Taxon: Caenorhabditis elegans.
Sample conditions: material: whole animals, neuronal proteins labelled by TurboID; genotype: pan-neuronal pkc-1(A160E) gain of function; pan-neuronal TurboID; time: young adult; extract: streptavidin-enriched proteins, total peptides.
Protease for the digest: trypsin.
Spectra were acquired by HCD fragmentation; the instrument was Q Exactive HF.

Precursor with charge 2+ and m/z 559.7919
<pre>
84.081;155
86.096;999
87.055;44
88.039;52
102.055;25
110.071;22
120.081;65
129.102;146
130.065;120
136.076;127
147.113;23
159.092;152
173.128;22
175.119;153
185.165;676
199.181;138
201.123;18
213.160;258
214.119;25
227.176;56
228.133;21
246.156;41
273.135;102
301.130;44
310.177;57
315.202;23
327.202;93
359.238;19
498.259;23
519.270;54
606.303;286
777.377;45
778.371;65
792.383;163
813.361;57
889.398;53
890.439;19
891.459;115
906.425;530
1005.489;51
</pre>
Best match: LVNWSC[+57.0215]ALR
How sure: near certain
Lower-ranked matches: -
Modifications: carbamidomethylation on C6; Chemical formula: C49H79N15O13S; Calculated monoisotopic mass: 1117.5702 Da; Explained intensity: 73%; Backbone bonds with an ion: 7 of 8; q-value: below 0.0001; From protein: Valine--tRNA ligase (glp-4, Q9U1Q4); Protein's organism: Caenorhabditis elegans; Measured neutral mass: 1117.569 Da; Residues whose order the peaks leave open: A7-L8
Annotation: 86.096: Imm-L/I, 87.055: Imm-N, 159.092: Imm-W, 175.119: y1, 185.165: a2, 213.160: b2, 214.119: int(VN), 273.135: int(NW-CO), 301.130: int(NW), 310.177: b3-NH3, 327.202: b3, 359.238: y3, 519.270: y4, 606.303: y5, 792.383: y6, 889.398: y7-NH3, 906.425: y7, 1005.489: y8